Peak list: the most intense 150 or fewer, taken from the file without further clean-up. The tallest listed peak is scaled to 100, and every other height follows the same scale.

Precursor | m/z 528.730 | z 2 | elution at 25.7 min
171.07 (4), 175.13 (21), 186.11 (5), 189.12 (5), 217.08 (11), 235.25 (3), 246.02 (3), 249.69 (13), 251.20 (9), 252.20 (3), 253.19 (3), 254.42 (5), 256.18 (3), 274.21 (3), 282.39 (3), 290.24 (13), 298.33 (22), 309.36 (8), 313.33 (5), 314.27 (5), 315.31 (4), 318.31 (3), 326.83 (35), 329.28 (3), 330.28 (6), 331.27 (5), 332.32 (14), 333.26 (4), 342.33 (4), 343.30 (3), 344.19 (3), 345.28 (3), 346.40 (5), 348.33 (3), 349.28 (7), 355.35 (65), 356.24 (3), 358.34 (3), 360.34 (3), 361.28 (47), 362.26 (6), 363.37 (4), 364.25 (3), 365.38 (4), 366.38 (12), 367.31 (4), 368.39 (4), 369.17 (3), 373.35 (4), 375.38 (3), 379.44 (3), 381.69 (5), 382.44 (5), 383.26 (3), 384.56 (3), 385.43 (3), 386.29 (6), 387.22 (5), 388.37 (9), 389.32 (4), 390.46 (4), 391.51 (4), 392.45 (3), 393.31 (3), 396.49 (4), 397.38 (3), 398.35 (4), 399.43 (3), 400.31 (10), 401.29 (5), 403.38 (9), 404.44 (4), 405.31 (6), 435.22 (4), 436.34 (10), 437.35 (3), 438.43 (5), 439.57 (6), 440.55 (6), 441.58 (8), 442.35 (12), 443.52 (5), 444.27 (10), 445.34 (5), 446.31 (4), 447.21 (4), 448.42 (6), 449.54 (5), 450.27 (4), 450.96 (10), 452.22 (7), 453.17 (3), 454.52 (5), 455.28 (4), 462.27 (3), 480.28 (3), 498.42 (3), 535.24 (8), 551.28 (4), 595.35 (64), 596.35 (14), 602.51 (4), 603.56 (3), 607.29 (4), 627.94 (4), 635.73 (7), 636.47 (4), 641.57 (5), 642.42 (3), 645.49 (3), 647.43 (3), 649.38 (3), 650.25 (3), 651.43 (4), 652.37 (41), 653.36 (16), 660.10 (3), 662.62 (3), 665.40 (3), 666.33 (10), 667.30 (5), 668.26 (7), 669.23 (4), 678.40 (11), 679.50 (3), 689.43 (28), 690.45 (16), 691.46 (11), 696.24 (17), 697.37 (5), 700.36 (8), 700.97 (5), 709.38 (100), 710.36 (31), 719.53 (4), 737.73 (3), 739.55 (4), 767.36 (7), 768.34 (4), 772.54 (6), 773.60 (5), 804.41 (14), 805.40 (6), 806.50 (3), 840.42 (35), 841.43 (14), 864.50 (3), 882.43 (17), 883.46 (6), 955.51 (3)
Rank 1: TDMGGPHADR 0.99
Modified residues: none
Molecular formula: C41H65N15O16S
Backbone bonds with an ion: 7 of 9
Neutral mass: 1055.445 Da
Stretches of unproven order: T1-D2, P6-H7
Ion assignments:
175.13  y1 +R
290.24  y2 +D
361.28  y3 +A
595.35  y5 +PH
298.33  y5 2+
652.37  y6 +G
326.83  y6 2+
709.38  y7 +G
355.35  y7 2+
840.42  y8 +M
217.08  b2 +TD
462.27  b5 +MGG
696.24  b7 +PH
767.36  b8 +A
882.43  b9 +D
480.28  y4-H2O
444.27  b5-H2O
678.40  b7-H2O
189.12  a2
362.26  y3 isotope
596.35  y5 isotope
653.36  y6 isotope
679.50  b7-H2O isotope
697.37  b7 isotope
710.36  y7 isotope
768.34  b8 isotope
841.43  y8 isotope
883.46  b9 isotope

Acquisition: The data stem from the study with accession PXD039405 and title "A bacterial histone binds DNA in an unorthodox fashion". The sample: organism: Bdellovibrio bacteriovorus; material: cells; extract: sucrose gradient top fraction (soluble cytosolic proteins); method: LTQ Orbitrap Velos, CID, 120 min stepped gradient. Proteins were digested with trypsin. Spectra were acquired by CID fragmentation. Low-resolution MS/MS; allow 0.5 m/z on fragment masses.